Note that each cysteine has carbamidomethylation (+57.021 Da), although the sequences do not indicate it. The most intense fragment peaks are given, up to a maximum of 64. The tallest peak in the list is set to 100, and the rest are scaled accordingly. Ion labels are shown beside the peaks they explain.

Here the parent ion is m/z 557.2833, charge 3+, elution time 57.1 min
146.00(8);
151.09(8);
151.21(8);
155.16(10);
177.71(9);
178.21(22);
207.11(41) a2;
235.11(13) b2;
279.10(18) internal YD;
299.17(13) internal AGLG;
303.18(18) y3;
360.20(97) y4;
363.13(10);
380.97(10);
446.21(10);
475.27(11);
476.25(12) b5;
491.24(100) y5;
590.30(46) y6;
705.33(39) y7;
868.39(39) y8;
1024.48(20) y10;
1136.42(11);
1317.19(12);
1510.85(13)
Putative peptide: AYAGLGIGVYDVMGAGR
Estimated confidence: 0.99
Formula: C74H116N20O22S | Monoisotopic mass: 1668.8294 Da | Precursor error: -0.8 ppm | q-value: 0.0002 | Observed mass: 1668.828 Da | Order taken from the database: A1-Y2, A3-L5, G6-I7, G8-V9, A15-R17

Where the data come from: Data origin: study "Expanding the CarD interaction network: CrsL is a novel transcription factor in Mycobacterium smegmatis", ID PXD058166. The sample under study is from Mycolicibacterium smegmatis. Digestion: trypsin. Spectra from Orbitrap Fusion Lumos, fragmentation method HCD.